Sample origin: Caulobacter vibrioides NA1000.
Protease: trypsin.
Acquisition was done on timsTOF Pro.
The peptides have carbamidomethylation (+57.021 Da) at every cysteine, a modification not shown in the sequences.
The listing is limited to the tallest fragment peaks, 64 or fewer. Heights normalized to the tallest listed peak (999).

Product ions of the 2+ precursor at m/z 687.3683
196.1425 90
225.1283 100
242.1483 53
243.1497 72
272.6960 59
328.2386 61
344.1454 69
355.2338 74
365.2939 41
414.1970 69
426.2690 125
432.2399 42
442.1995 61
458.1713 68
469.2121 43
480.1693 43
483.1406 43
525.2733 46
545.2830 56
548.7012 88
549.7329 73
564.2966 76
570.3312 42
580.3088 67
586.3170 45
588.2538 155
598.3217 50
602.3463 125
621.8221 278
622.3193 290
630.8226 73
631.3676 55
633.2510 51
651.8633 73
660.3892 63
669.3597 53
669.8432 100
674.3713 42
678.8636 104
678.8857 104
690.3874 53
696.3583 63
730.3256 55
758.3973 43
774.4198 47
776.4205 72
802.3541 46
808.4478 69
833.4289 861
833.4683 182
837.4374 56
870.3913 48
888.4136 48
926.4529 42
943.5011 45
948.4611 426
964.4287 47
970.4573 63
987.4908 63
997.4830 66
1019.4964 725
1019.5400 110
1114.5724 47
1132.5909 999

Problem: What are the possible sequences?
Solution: IQLADGSSGIDAVK (firm, 99%)

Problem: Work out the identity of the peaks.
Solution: 242.1483 b2, 355.2338 b3, 426.2690 b4, 432.2399 y4, 580.3088 b6-H2O, 598.3217 b6, 602.3463 y6, 621.8221 y13-H2O++, 622.3193 y13-NH3++, 630.8226 y13++, 678.8636 precursor-NH3++, 758.3973 y8-H2O, 776.4205 y8, 833.4289 y9, 948.4611 y10, 1019.4964 y11, 1114.5724 y12-H2O, 1132.5909 y12

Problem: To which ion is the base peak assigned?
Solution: That peak, m/z 1132.5909, is y12: the last 12 residues (LADGSSGIDAVK), charge 1+.

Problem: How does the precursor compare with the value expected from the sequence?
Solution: With a calculated m/z of 687.3672, the error comes to +1.6 ppm.

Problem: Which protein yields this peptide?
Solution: Anti-anti sigma factor/receiver protein PhyR (phyR, A0A0H3CBZ6), residues 193 to 206.

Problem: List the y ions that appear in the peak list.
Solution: y4, y6, y8, y9, y10, y11, y12 and y13.